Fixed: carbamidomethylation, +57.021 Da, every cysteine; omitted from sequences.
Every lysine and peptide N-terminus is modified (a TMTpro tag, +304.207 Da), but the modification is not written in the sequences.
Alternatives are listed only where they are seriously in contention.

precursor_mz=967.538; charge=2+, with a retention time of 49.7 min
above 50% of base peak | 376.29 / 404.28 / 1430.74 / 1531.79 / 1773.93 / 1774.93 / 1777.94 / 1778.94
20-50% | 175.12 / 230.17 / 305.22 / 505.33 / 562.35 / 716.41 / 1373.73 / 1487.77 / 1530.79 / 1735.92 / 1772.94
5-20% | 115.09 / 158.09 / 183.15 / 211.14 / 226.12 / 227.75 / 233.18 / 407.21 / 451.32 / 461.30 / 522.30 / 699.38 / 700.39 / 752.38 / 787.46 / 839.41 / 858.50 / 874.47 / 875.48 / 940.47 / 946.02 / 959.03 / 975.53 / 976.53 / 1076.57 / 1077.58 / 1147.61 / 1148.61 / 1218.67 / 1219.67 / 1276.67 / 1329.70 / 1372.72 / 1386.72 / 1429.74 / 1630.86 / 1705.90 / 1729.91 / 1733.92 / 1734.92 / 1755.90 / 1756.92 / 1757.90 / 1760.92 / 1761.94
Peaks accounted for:
175.12 → y1
407.21 → y3
716.41 → y6
874.47 → y8
975.53 → y9
1076.57 → y10
1147.61 → y11
1372.72 → y13
1429.74 → y14
1530.79 → y15
404.28 → b1
505.33 → b2
562.35 → b3
787.46 → b5
858.50 → b6
1218.67 → b10
158.09 → y1-NH3
699.38 → y6-NH3
376.29 → a1
959.03 → parent-NH3++
305.22 → whole tag
875.48 → y8 13C
Call: VTGPQATTGTPLVTMR, probability 99%
Mods: only the fixed ones
Formula: C77[13C]7H145N21[15N]2O26S
Explained intensity: 37%
Bond coverage: 10 of 15
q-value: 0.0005
Protein match: Host cell factor 1 (HCFC1, P51610)
Protein positions: 489-504
Organism: Homo sapiens

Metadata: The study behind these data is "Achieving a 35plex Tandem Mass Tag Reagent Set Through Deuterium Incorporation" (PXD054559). The sample was sourced from Homo sapiens. Recorded for this sample: material: cells. Proteolysis was carried out with trypsin. Fragmentation method: HCD.